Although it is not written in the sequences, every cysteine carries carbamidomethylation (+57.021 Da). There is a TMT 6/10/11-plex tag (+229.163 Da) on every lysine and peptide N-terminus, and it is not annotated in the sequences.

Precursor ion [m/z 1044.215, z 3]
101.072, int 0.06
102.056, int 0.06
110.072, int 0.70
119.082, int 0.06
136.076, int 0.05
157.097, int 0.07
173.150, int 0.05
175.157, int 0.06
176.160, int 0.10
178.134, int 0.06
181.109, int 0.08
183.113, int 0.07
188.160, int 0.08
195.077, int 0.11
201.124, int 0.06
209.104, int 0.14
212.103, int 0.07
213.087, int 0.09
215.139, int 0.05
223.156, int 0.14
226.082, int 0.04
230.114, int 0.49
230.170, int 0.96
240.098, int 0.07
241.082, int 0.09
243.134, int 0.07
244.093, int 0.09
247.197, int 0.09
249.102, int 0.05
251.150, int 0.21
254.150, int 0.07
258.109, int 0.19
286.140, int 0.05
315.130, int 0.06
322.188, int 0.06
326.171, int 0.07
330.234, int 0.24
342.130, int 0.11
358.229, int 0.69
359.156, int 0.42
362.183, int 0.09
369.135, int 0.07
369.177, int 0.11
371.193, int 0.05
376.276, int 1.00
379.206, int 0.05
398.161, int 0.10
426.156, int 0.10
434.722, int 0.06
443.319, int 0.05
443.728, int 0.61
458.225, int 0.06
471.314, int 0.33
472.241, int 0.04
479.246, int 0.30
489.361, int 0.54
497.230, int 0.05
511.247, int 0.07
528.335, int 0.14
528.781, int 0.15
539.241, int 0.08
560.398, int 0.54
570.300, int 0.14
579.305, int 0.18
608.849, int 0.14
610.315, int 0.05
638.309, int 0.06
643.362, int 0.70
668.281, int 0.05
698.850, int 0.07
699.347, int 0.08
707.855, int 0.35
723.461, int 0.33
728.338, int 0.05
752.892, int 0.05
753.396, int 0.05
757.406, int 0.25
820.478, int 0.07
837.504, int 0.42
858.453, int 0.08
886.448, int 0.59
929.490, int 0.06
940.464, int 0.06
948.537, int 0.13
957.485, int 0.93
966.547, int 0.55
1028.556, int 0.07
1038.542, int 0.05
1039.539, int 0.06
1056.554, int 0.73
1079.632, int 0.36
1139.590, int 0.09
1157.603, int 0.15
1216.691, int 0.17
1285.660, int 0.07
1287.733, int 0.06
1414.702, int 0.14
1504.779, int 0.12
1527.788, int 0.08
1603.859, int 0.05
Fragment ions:
y_1 376.276
cleaved tag 230.170
b_7 957.485
b_8 1056.554
b_4 643.362
imm. H 110.072
b_1 358.229
b_6 886.448
y_6 966.547
y_3 560.398
y_2 489.361
internal TQ 230.114
internal TQE 359.156
y_5 837.504
y_7 1079.632
b_2 471.314
y_4 723.461
b_5 757.406
a_1 330.234
internal HL 251.150
internal QE 258.109
y_8 1216.691
b_9 1157.603
internal AH 209.104
y_8++ 608.849
b_11 1414.702
b_3 528.335
internal HL-CO 223.156
y_6-H2O 948.537
y_11 1504.779
internal GCAH 426.156
internal NE 244.093
b_9-H2O 1139.590
b_12 1527.788
internal AH-CO 181.109
a_6 858.453
b_10 1285.660
internal QE-H2O 240.098
internal CAH 369.135
internal TQ-H2O 212.103
internal EI 243.134
a_8 1028.556
internal VT-H2O 183.113
internal VG 157.097
y_5-NH3 820.478
y_9 1287.733
imm. E 102.056
a_7 929.490
internal AHL 322.188
imm. Q 101.072
b_7-NH3 940.464
internal VT 201.124
internal VTQE 458.225
internal NEA 315.130
imm. Y 136.076
internal QEI 371.193
a_2 443.319
parent-NH3+++ 1038.542
internal EI-CO 215.139
y_11++ 13C 753.396
y_12 1603.859
y_11++ 752.892
internal LGD 286.140
internal NE-H2O 226.082
internal TQEI 472.241
Ranked matches:
1) QLGDNEAVTQEIVGCAHLENYALK - very strong
PTMs: only the fixed ones | Chemical formula: C130[13C]8H222N34[15N]2O44S | Explained intensity: 79% | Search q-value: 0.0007 | Source protein: Vacuolar protein sorting-associated protein VTA1 homolog (Vta1, Q9CR26) | Residues: 73-96 | Protein's organism: Mus musculus

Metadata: The sample was obtained from Mus musculus. The sample: strain: C57BL/6 background; material: tibialis anterior muscle; health: mixed: healthy and Duchenne muscular dystrophy models; time: 16 weeks of age; multiplexed genotypes: wild type, mdx, mdx52 (3 mice each); fraction: IEF fraction 40. The enzyme used for digestion was trypsin. Fragmentation: HCD; instrument: Q Exactive.